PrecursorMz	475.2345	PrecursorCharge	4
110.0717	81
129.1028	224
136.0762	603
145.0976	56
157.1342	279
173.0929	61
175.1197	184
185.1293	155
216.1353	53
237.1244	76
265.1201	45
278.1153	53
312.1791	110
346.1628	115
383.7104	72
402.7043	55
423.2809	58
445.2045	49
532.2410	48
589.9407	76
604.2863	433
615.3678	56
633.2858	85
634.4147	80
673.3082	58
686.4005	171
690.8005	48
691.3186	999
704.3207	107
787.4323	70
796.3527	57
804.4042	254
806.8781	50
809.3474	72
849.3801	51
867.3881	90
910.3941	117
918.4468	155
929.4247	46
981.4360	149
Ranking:
  IATSKGDGSYNLSEYHR | 99%
Share of listed intensity explained: 68%
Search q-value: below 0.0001
From protein: Lipoprotein, putative (DVU_3128, Q726I0)
Position in protein: 70-86
Peak labels: 691.3186 is y5 | 136.0762 is imm(Y) | 604.2863 is y4 | 157.1342 is a2 | 804.4042 is y6 | 175.1197 is y1 | 918.4468 is y7 | 185.1293 is b2 | 346.1628 is y5++ | 312.1791 is y2 | 110.0717 is imm(H) | 173.0929 is int(AT) | 673.3082 is y5-H2O | 145.0976 is int(AT-CO) | 402.7043 is y6++ | 216.1353 is int(SK) | 278.1153 is int(YN) | 806.8781 is y14++ | 690.8005 is y12-NH3++

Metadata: Species listed for the study: Nitratidesulfovibrio vulgaris str. Hildenborough and Methanococcus maripaludis S2. The digestion used trypsin. Tandem mass spectra were obtained on Orbitrap Exploris 480 by means of HCD fragmentation.